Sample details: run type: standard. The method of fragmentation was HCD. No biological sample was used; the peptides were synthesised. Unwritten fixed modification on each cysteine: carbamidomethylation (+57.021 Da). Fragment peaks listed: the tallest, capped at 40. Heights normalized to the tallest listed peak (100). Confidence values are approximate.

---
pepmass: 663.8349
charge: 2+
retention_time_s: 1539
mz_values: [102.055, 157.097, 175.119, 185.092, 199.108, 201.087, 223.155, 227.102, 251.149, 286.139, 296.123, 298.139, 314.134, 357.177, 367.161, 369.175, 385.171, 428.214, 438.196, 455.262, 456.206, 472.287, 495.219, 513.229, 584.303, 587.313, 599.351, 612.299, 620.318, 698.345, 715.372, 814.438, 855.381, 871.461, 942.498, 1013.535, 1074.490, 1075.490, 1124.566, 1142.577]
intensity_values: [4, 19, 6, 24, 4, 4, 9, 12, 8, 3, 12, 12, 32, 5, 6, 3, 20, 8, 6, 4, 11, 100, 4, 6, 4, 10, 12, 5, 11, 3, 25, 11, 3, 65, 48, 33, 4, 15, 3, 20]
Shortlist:
  SPEAAGVQDPSLR (almost certain, 99%)
PTMs: none
Molecular formula: C55H91N17O21
Calculated monoisotopic mass: 1325.6575 Da
Matched intensity: 92%
Bonds covered: 10 of 12
Measured neutral mass: 1325.655 Da
Marked peaks:
* 472.287 = y_4
* 871.461 = y_8
* 942.498 = y_9
* 1013.535 = y_10
* 314.134 = b_3
* 715.372 = y_6
* 185.092 = b_2
* 385.171 = b_4
* 1142.577 = y_11
* 157.097 = a_2
* 298.139 = internal PEA
* 296.123 = b_3-H2O
* 227.102 = internal PE
* 814.438 = y_7
* 456.206 = b_5
* 620.318 = y_12 2+
* 587.313 = y_5
* 428.214 = a_5
* 367.161 = b_4-H2O
* 175.119 = y_1
* 513.229 = b_6
* 438.196 = b_5-H2O
* 612.299 = b_7
* 357.177 = a_4
* 455.262 = y_4-NH3
* 201.087 = internal EA
* 495.219 = b_6-H2O
* 584.303 = a_7
* 199.108 = internal PE-CO
* 102.055 = imm(E)
* 698.345 = y_6-NH3
* 855.381 = b_9
* 369.175 = internal PEAA
* 1124.566 = y_11-H2O
* 286.139 = a_3